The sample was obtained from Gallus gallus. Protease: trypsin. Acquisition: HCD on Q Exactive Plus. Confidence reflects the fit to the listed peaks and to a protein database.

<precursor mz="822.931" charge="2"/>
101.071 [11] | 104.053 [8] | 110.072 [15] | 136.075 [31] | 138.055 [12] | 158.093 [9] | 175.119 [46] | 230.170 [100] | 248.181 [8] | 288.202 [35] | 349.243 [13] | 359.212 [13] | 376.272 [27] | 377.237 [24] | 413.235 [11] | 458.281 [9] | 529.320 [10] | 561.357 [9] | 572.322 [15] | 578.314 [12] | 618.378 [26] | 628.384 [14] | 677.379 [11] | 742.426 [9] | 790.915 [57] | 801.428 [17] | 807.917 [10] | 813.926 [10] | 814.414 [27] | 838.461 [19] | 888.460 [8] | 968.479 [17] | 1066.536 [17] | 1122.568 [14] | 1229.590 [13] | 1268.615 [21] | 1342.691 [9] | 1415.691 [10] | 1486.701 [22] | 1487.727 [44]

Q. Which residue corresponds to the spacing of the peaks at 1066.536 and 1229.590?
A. For a gap of 163.054, the match is tyrosine (Y), with residue mass 163.063.

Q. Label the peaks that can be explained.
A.
y1 +R: 175.119
y8: 968.479
y11 +SNV: 1268.615
b1 +(tmt)-F: 377.237
b3 +SN: 578.314
b4 +V: 677.379
b8: 1066.536
b9 +Y: 1229.590
b10 +I: 1342.691
y1-NH3: 158.093
a1: 349.243
precursor-H2O²⁺: 813.926
precursor-NH3²⁺: 814.414
Q immonium: 101.071
Y immonium: 136.075
tag ion: 230.170

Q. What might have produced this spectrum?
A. (tmt)-FSNVTSSNYIQR
Conf.: 0.99